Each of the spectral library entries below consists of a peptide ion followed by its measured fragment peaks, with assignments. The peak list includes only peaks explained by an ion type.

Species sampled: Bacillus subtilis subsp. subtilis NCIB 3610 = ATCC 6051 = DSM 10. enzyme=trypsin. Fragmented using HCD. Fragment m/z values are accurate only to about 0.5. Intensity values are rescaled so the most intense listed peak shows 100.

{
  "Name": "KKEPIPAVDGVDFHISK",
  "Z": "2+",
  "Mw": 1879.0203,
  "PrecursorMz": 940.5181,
  "ms2": [[386.1, 100, "b3"], [368.2, 93, "b3-H2O"], [596.2, 62, "b5"], [824.1, 61, "b15++"], [484.1, 59, "y4"], [902.4, 55, "y8"], [257.1, 54, "b2"], [767.4, 54, "b14++"], [631.3, 52, "y5"], [876.6, 49, "y16++"], [240.1, 40, "b2-NH3"], [347.1, 39, "y3"], [234.3, 33, "y2"], [931.7, 33, "p-H2O++"], [1017.4, 28, "y9"], [568.3, 27, "a5"], [643.0, 26, "y12++"], [746.2, 25, "y6"], [1116.5, 24, "y10"], [978.5, 22, "b9"], [867.5, 17, "b16++ or y16-H2O++"], [903.4, 15, "y8 M+1"], [1018.4, 15, "y9 M+1"], [239.1, 14, "b2-H2O"], [632.3, 14, "y5 M+1"], [579.2, 14, "b5-NH3"]]
}
Assignment confidence: 0.99